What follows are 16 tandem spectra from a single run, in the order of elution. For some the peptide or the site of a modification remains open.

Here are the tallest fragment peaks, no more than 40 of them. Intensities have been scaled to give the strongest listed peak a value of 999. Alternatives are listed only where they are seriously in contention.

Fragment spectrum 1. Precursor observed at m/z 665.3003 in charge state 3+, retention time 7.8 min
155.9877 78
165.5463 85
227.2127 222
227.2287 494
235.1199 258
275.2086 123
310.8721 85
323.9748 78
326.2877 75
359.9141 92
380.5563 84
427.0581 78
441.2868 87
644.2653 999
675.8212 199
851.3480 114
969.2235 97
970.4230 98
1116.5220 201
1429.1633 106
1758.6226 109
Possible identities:
- RAADDDPHTETEHEDKK | 0.60
Interpreted peaks:
ion	m/z
y2+	275.21
y9+	1116.52
y11++	675.82
b6+	644.27
b15-H2O++	851.35
int. PH	235.12

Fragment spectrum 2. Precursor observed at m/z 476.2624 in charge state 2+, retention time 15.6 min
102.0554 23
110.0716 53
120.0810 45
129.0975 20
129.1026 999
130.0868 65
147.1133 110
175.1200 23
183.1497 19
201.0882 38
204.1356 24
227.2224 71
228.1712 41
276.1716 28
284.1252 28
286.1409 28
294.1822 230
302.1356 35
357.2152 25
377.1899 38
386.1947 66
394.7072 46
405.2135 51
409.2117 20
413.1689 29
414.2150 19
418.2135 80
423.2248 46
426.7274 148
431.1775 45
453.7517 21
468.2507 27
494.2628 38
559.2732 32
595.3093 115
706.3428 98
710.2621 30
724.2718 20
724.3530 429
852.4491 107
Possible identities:
- VKETAEFK | 0.99
From protein: Filamin-A isoform X1 (flna, A0A8M3AYA1)
Order not shown by the fragments: none
Interpreted peaks:
ion	m/z
y1+	147.11
y2+	294.18
y3+	423.22
y4+	494.26
y5+	595.31
y6+	724.35
y7+	852.45
y7++	426.73
b2+	228.17
b3+	357.22
y1-H2O+	129.10
y1-NH3+	130.09
y2-H2O+	276.17
y3-H2O+	405.21
y6-H2O+	706.34
y7-NH3++	418.21
int. AE	201.09
int. ETA-H2O	284.13
int. ETA	302.14
int. ETAE	431.18
Imm-E	102.06
Imm-F	120.08

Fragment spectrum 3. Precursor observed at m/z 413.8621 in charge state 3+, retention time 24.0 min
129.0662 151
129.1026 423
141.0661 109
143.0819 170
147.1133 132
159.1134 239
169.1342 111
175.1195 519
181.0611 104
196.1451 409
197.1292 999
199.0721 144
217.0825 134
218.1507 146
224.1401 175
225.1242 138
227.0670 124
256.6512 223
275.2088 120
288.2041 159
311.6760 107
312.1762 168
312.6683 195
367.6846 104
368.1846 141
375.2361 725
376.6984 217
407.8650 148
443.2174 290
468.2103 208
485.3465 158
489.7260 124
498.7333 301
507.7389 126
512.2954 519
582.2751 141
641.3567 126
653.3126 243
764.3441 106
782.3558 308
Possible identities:
- AAESVEASAC[+45.9877]KK | 0.90
Interpreted peaks:
ion	m/z
y1+	147.11
y2+	275.21
y5+	582.28
y6+	653.31
y7+	782.36
b2+	143.08
y1-H2O+	129.10
y7-H2O+	764.34

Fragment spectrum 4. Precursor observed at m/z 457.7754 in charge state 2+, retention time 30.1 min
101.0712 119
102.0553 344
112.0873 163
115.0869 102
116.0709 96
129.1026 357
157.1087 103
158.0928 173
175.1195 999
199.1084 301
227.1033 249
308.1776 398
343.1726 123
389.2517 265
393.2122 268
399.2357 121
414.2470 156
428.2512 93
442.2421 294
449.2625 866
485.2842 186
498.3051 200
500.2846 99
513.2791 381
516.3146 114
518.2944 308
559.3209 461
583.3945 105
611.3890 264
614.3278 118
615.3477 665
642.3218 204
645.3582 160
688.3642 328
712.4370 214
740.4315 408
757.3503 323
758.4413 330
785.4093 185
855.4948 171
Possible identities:
- RLEEVLR | 0.25
- ERLVLER | 0.25
- RELVLER | 0.10
Interpreted peaks for the first candidate:
ion	m/z
y1+	175.12
y4+	516.31
y5+	645.36
y6+	758.44
b3+	399.24
b6+	740.43
y1-H2O+	157.11
y1-NH3+	158.09
y4-H2O+	498.31
a6+	712.44
precursor-NH3++	449.26
Imm-E	102.06
Imm-R-NH3	112.09
Probable second peptide in the scan: REGVAEDPETIR [z=3] - b3+ 343.17, y3+ 389.25, b4+ 442.24, b5+ 513.28, y4+ 518.29, y5+ 615.35, b6+ 642.32, b7+ 757.35

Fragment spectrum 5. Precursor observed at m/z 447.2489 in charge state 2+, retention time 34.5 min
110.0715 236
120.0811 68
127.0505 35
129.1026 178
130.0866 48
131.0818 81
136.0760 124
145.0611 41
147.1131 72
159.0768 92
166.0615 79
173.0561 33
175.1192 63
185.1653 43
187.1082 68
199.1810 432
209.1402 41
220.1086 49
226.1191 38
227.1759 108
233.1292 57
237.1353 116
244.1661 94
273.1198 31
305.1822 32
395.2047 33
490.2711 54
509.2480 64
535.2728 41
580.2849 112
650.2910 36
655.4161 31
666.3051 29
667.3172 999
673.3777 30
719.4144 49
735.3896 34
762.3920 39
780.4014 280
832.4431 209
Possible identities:
- ILSANYGR | 0.95
From protein: Similar to Latrophilin-2 precursor (Calcium-independent alpha-latrotoxin receptor 2) (Latrophilin homolog 1) (Lectomedin-1) (si:dkey-90l23.1, A0AB13A981)
Order not shown by the fragments: Y6-G7
Interpreted peaks:
ion	m/z
y1+	175.12
y3+	395.20
y4+	509.25
y5+	580.28
y6+	667.32
y7+	780.40
b2+	227.18
y6-NH3+	650.29
y7-H2O+	762.39
a2+	199.18
int. SA-CO	131.08
int. SA	159.08
int. SAN	273.12
Imm-Y	136.08

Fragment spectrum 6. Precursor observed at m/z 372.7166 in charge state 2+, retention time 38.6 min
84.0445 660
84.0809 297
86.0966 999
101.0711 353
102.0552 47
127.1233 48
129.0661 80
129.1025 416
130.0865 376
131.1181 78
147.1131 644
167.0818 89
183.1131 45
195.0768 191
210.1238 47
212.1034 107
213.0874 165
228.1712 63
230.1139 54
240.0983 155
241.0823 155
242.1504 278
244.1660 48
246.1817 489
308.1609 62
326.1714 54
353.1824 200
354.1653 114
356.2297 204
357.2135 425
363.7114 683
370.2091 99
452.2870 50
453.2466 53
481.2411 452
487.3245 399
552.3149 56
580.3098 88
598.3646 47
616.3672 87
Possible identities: no reliable match

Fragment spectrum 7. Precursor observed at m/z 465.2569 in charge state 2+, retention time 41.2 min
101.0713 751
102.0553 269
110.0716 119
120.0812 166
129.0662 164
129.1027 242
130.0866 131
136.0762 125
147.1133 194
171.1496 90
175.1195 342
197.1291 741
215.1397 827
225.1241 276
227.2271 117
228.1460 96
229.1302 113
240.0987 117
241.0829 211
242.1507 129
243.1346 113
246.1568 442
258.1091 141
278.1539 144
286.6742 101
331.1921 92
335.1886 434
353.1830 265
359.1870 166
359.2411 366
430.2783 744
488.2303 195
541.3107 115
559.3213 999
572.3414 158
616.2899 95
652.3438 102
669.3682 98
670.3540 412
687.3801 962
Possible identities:
- ELQAEIAR | 0.85
- ELQEAIAR | 0.05
From protein: Kinesin family member 16Bb (kif16bb, F1RCT7)
Order not shown by the fragments: E1-L2, A4-E5
Interpreted peaks for the first candidate:
ion	m/z
y1+	175.12
y2+	246.16
y3+	359.24
y5+	559.32
y6+	687.38
b2+	243.13
y2-H2O+	228.15
y2-NH3+	229.13
y5-H2O+	541.31
y6-H2O+	669.37
y6-NH3+	670.35
y6-H2O++	335.19
b2-H2O+	225.12
b3-H2O+	353.18
a1+	102.06
a2+	215.14
int. LQ	242.15
Imm-Q	101.07

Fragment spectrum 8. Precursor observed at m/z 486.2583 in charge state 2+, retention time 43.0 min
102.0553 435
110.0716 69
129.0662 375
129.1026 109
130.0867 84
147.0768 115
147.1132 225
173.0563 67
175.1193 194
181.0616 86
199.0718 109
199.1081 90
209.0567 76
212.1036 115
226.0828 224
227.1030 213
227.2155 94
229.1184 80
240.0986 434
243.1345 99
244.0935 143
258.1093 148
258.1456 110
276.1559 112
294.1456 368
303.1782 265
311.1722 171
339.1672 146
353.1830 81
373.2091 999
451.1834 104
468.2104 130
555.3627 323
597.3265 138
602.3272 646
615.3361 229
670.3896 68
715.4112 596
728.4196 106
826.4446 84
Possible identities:
- ENIELPEK | 0.95
From protein: Uncharacterized protein pbxip1a isoform X1 (pbxip1a, A0A8M2B630)
Order not shown by the fragments: E1-N2, E4-L5
Interpreted peaks:
ion	m/z
y1+	147.11
y2+	276.16
y3+	373.21
y5+	615.34
y6+	728.42
b2+	244.09
y1-H2O+	129.10
y1-NH3+	130.09
y2-H2O+	258.15
y5-H2O+	597.33
b2-H2O+	226.08
b3-H2O+	339.17
b4-H2O+	468.21
a1+	102.06

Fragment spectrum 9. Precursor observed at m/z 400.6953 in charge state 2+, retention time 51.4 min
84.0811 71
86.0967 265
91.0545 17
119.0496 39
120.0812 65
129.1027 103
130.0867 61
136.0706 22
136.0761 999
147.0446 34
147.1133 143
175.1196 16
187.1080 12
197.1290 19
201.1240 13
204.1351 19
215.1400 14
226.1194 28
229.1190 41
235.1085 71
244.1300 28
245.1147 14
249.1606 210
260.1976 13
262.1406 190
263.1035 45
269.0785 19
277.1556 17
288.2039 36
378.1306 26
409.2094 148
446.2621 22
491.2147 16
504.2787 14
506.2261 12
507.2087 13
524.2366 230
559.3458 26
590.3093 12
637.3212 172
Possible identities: unknown

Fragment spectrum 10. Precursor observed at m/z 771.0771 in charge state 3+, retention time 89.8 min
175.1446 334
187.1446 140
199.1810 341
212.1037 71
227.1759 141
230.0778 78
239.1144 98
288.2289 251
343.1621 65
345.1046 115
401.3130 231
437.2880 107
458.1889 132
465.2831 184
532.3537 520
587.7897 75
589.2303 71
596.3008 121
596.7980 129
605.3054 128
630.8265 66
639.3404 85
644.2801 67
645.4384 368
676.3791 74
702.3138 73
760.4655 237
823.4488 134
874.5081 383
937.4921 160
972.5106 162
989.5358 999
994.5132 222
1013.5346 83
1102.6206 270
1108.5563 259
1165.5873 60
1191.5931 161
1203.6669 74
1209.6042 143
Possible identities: no peptide assigned

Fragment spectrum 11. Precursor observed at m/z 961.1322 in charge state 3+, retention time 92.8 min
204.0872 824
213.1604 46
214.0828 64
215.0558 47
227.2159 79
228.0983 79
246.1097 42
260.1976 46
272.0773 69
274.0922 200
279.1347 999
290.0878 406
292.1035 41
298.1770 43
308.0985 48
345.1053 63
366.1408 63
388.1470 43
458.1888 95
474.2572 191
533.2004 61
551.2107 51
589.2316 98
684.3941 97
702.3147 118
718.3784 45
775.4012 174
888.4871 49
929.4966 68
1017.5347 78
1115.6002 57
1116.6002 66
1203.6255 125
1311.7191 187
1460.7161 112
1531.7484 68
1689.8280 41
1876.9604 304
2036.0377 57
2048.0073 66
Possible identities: not identified

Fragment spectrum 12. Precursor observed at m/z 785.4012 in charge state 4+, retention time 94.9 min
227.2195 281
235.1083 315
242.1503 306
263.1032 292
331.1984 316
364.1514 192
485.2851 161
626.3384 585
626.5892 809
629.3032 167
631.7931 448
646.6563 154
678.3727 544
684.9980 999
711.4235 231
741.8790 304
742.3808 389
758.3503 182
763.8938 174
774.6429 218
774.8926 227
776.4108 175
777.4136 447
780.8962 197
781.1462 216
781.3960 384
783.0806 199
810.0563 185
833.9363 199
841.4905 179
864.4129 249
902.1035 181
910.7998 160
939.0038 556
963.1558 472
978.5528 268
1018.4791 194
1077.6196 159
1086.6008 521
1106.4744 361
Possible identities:
- SFGTEDRPTDRPIPPRDDVFEYIIFR | 0.90
From protein: LSM14A mRNA processing body assembly factor b isoform X1 (lsm14ab, A0A0R4IVM1)
Order not shown by the fragments: S1-F2, G3-D10, P12-I13, P14-D17, V19-E21, I24-R26
Interpreted peaks:
ion	m/z
y5+	711.42
y8+	1086.60
y13++	833.94
y15++	939.00
y15+++	626.34
y16+++	678.37
b2+	235.11
b10+	1106.47
b11++	631.79
b17+++	646.66
b18+++	685.00
b21+++	810.06
b22+++	864.41
b23+++	902.10
y12-H2O++	776.41
b18-NH3++	1018.48
precursor-H2O++++	780.90
precursor-NH3++++	781.15
precursor-NH3++++ 13C	781.40

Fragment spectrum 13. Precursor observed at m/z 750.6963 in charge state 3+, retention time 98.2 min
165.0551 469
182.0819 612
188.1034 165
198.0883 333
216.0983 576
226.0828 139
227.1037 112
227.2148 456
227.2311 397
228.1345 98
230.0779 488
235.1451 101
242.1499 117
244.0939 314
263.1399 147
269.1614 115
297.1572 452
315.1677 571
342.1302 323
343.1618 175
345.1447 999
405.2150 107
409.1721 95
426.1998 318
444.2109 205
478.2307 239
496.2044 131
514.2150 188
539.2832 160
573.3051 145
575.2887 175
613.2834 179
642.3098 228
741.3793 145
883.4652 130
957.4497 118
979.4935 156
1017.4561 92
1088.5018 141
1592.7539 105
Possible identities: unassigned

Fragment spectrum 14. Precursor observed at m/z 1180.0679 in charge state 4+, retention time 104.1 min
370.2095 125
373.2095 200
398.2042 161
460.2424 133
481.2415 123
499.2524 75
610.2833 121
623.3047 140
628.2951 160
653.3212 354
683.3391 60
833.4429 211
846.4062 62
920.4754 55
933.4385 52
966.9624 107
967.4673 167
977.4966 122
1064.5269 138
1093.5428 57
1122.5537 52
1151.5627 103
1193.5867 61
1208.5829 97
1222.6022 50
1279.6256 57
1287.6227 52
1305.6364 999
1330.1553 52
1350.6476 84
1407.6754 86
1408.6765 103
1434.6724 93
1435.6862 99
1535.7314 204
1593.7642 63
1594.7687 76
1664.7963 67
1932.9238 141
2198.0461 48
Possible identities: unknown

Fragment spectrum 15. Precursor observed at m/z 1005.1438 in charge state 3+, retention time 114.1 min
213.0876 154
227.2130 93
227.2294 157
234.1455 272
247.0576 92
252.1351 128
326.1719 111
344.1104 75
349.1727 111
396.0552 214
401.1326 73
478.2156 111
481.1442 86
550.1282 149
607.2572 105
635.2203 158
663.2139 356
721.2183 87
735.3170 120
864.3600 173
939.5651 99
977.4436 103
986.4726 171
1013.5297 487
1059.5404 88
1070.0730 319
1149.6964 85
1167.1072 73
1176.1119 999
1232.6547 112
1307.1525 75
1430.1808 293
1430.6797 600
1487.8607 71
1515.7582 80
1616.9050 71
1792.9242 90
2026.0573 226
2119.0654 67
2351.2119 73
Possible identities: unidentified

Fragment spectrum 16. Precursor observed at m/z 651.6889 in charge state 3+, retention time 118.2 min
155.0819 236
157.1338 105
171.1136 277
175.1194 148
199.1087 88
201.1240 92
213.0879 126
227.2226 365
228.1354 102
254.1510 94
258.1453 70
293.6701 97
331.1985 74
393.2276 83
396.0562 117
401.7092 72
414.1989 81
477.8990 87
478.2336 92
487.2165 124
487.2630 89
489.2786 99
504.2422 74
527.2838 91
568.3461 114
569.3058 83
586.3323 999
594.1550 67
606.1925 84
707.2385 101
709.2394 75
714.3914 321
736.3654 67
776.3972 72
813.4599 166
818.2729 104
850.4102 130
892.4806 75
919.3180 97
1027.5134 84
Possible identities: unknown

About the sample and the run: The sample is from Danio rerio. Protein digestion was performed with trypsin. Fragment ions were generated by HCD.